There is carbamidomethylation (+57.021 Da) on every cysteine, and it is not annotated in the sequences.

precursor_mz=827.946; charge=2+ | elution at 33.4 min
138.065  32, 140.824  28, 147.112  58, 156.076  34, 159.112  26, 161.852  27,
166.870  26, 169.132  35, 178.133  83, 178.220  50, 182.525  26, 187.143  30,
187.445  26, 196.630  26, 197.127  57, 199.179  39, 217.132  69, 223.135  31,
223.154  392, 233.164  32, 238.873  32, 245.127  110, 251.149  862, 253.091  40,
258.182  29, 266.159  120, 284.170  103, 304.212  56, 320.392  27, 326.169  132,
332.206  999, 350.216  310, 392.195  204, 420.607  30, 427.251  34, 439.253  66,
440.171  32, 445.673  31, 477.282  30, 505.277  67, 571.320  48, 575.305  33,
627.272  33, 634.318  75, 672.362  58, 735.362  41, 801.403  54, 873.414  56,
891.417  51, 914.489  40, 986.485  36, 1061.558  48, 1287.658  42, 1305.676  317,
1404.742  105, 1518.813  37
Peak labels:
147.11	y1+
169.13	internal VP-CO
197.13	internal VP
217.13	internal PF-CO
223.15	a2+
245.13	internal PF
251.15	b2+
266.16	y2-H2O+
284.17	y2+
332.21	b3-H2O+
350.22	b3+
392.20	internal PFF
505.28	internal PFFI
571.32	y5+
634.32	internal PFFIE
672.36	y6+
735.36	internal PFFIET
801.40	y7+
914.49	y8+
1061.56	y9+
1287.66	y11-H2O+
1305.68	y11+
1404.74	y12+
Assignment: HLVPFFIETSSLHK
Confidence in the match: 0.99
Not ruled out: nothing close
Monoisotopic mass: 1653.8879 Da
Intensity explained: 76%
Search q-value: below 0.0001
Protein match: Ribosome maturation factor RimM (rimM, A5FKD8)
Organism: Flavobacterium johnsoniae
Precursor neutral mass: 1653.877 Da

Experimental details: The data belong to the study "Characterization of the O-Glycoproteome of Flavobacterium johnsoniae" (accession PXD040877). The sample was taken from Flavobacterium johnsoniae UW101. The digestion used trypsin. Data acquired on Orbitrap Fusion Lumos.